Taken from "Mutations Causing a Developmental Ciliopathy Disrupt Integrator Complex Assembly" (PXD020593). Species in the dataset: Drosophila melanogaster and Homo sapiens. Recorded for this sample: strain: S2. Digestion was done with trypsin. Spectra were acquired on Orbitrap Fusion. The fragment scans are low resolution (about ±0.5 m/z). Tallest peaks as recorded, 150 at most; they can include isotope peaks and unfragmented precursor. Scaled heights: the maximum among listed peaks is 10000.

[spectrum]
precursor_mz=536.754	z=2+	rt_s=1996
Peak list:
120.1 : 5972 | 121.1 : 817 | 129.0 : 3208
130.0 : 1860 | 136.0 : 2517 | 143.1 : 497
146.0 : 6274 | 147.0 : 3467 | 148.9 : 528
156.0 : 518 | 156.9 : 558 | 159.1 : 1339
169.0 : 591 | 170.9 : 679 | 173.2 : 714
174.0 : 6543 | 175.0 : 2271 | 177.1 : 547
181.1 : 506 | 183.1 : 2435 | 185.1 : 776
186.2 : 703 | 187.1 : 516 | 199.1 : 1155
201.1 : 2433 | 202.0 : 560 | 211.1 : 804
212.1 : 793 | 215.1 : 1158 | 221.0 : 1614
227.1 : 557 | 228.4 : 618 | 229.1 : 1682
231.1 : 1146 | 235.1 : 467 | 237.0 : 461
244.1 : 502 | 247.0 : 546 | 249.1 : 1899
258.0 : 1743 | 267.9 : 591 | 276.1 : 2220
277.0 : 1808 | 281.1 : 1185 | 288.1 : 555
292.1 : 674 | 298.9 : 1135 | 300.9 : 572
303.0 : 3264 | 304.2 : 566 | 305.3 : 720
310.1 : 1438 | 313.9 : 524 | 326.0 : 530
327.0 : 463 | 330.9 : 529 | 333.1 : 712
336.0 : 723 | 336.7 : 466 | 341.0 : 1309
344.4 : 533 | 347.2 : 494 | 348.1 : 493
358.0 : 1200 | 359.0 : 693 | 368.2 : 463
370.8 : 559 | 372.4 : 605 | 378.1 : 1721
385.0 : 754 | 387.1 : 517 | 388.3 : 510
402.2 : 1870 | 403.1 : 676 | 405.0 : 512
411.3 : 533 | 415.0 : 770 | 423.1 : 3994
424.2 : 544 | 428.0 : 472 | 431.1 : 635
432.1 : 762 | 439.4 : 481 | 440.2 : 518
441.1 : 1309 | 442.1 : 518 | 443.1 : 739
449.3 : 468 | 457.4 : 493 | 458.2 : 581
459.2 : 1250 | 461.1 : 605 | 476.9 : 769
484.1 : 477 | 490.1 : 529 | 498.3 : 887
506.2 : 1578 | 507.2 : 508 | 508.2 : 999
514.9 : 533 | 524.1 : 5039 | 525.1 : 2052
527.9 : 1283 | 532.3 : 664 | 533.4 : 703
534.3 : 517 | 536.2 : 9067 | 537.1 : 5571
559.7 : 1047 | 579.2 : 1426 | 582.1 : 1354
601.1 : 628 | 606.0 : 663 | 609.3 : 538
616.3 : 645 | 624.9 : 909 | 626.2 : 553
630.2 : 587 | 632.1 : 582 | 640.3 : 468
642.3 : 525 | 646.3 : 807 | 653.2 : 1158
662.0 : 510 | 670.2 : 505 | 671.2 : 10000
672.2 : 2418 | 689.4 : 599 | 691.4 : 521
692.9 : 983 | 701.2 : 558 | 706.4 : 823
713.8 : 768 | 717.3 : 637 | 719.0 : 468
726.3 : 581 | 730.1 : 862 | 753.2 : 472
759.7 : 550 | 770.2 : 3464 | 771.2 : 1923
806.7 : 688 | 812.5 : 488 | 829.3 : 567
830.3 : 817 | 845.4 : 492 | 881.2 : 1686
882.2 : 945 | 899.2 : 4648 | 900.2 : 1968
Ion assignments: 147.0: y1 +K, 276.1: y2 +E, 423.1: y3 +F, 524.1: y4 +T, 671.2: y5 +F, 770.2: y6 +V, 899.2: y7 +E, 174.0: b1 +[Acetyl]-M, 303.0: b2 +E, 402.2: b3 +V, 129.0: y1-H2O, 258.0: y2-H2O, 506.2: y4-H2O, 653.2: y5-H2O, 146.0: a1, 527.9: p-H2O^2, 120.1: F immonium, 403.1: b3 iso1, 424.2: y3 iso1, 525.1: y4 iso1, 672.2: y5 iso1, 771.2: y6 iso1, 900.2: y7 iso1
Possible sequences:
1. [Acetyl]-MEVFTFEK - 99%
Modified residues: acetylation on the N-terminus
Elemental formula: C50H73N9O15S
Backbone bonds with an ion: 7 of 7
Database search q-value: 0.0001
Stretches of unproven order: none